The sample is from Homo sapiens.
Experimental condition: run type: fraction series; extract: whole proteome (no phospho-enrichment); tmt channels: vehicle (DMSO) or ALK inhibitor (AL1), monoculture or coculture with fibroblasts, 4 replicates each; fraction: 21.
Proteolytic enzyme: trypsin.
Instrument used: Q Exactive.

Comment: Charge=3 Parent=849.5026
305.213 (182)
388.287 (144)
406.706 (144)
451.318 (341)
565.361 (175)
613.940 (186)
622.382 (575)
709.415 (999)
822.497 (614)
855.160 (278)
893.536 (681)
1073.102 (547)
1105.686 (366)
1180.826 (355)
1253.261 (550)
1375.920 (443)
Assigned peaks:
y1	451.318
y2	565.361
y3	622.382
y4	709.415
y5	822.497
y6	893.536
y8	1105.686
intact tag	305.213
Ranked matches:
  [TMTpro]-ELQRQASPNIVIALSGNK[TMTpro]: 0.90
PTMs: a TMTpro tag on the N-terminus and a TMTpro tag on K18
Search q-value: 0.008
Protein: Ras-related protein Rab-5A (RAB5A, P20339)
Taxon: Homo sapiens
Residues the ladder does not order: E1-I10, V11-I12